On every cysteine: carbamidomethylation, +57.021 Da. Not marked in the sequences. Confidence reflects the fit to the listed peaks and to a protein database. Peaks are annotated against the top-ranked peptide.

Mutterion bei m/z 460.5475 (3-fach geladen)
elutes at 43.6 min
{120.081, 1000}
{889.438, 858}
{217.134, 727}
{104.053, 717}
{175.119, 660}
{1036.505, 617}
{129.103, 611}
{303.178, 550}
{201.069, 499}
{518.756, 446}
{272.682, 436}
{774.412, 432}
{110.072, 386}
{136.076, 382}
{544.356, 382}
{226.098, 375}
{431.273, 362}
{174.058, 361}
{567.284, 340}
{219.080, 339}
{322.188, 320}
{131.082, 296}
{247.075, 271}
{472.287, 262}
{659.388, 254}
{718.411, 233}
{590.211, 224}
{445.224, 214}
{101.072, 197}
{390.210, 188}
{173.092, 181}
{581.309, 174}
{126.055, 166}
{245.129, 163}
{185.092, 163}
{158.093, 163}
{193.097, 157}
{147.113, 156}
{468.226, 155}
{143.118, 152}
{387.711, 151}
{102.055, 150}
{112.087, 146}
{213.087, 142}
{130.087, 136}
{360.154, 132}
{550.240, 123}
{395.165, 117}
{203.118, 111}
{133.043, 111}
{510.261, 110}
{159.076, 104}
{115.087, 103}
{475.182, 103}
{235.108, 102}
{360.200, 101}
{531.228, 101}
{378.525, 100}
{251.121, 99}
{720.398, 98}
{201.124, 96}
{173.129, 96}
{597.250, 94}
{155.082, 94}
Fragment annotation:
- 120.081: F immonium
- 889.438: y7
- 217.134: internal-PF-CO
- 104.053: M immonium
- 175.119: y1
- 1036.505: y8
- 303.178: y2
- 518.756: y8^2
- 272.682: y4^2
- 774.412: y6
- 544.356: y4
- 431.273: y3
- 567.284: y9^2
- 219.080: a2
- 247.075: b2
- 659.388: y5
- 590.211: internal-PFDDD
- 445.224: y7^2
- 101.072: Q immonium
- 245.129: internal-PF
- 185.092: internal-DP-CO
- 158.093: y1-NH3
- 387.711: y6^2
- 112.087: R-NH3 immonium
- 213.087: internal-DP
- 360.154: internal-DPF
- 475.182: internal-DPFD
- 378.525: y9^3
First choice: MDPFDDDLKQR (prob. 99%)
Modified residues: none | Theoretical neutral mass: 1378.6187 Da | Error: +1.4 ppm | Protein's organism: Homo sapiens | Measured neutral mass: 1378.621 Da

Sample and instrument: The biological source of the sample is Homo sapiens. Recorded for this sample: material: liver tissue; method: LC-MS/MS, Q Exactive HF. Fragment ions were generated by HCD.